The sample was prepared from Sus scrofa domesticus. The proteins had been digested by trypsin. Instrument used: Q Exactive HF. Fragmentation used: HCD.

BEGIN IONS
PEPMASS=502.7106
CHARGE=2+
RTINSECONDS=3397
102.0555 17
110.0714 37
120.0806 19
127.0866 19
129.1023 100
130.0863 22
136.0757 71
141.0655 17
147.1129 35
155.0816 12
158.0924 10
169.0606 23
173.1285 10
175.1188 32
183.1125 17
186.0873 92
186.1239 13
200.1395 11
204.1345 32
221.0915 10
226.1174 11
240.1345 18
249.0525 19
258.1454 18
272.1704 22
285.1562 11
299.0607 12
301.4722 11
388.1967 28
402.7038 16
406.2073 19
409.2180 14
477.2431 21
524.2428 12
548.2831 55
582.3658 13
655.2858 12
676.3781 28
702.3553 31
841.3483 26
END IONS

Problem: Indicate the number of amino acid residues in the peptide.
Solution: Number of residues: 8.

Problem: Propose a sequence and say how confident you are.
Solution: YGEMDYAR
Chance of being right: 99%

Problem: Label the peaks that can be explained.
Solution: 102.0555: E immonium | 136.0757: Y immonium | 158.0924: y1-17 | 175.1188: y1 | 221.0915: b2 | 409.2180: y3 | 524.2428: y4 | 655.2858: y5 | 841.3483: y7

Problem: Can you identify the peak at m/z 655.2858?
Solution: mz=655.2858; ion=y5; description=the last 5 residues (MDYAR), charge 1+

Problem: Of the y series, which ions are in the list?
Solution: y1, y3, y4, y5 and y7.

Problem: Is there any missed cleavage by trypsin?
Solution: None present.

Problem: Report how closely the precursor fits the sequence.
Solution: m/z calculated: 502.7107. Resulting error: -0.3 ppm.